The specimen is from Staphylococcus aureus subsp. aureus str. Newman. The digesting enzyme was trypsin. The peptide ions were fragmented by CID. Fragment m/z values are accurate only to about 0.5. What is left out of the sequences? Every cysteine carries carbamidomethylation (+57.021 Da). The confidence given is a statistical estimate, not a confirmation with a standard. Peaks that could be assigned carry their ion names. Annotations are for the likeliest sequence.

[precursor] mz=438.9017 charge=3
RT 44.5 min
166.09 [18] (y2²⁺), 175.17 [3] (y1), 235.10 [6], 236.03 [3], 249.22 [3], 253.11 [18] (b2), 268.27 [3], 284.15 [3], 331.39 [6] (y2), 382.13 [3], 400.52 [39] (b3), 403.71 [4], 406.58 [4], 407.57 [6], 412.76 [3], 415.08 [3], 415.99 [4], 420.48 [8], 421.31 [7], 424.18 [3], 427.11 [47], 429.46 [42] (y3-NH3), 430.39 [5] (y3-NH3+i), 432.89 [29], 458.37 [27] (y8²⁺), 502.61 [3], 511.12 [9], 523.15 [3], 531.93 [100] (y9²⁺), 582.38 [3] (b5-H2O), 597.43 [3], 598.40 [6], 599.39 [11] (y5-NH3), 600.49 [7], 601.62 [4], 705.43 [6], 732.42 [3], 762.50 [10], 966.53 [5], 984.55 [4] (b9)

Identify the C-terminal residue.
R, that is, arginine.

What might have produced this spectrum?
DHFTVVAVDRR
Match confidence: 99%

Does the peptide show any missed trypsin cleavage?
The chain stayed uncut after R10, which makes 1.

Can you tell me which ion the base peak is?
The peak at m/z 531.93 belongs to y9²⁺, i.e. the last 9 residues (FTVVAVDRR), charge 2+.

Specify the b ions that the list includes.
b2, b3 and b9.